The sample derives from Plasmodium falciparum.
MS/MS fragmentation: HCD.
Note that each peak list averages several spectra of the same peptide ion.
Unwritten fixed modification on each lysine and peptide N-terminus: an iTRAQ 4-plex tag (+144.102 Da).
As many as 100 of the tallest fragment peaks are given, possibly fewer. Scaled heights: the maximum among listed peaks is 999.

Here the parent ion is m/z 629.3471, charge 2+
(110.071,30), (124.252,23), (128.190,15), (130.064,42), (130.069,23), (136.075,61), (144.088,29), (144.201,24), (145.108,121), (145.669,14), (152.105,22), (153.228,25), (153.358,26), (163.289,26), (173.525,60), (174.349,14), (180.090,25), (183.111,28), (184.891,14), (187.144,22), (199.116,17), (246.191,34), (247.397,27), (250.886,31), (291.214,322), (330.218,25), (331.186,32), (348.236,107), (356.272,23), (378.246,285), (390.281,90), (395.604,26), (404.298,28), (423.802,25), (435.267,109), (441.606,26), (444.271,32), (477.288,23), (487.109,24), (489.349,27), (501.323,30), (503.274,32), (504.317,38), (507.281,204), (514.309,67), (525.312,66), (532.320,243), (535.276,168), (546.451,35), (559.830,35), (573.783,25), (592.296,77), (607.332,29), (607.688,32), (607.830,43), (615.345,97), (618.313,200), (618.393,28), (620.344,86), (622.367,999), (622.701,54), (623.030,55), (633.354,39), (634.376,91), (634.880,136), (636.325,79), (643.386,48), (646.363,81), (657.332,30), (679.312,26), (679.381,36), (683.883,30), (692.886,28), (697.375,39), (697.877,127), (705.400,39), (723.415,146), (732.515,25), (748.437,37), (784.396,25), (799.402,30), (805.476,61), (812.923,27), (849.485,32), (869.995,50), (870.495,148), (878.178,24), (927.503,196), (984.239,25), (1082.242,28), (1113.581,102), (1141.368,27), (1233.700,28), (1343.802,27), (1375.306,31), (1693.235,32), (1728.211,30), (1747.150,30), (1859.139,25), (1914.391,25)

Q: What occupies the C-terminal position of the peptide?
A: K, lysine.

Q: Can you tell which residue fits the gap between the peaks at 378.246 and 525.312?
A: The gap equals 147.066 and corresponds to phenylalanine (F), which has a residue mass of 147.068.

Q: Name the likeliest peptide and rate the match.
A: WGFTPFSK, secure

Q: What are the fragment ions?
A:
| m/z | ion |
|---|---|
| 291.21 | y1 +K |
| 378.25 | y2 +S |
| 525.31 | y3 +F |
| 622.37 | y4 +P |
| 723.42 | y5 +T |
| 927.50 | y7 +GF |
| 331.19 | b1 +W |
| 535.28 | b3 +GF |
| 636.33 | b4 +T |
| 705.40 | y5-18 |
| 618.31 | b4-18 |
| 507.28 | a3 |
| 620.34 | precursor-18(2+) |
| 145.11 | cleaved tag |

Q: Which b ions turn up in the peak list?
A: b1, b3 and b4.

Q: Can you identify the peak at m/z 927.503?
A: m/z 927.503 is due to y7, that is, the last 7 residues (GFTPFSK), charge 1+.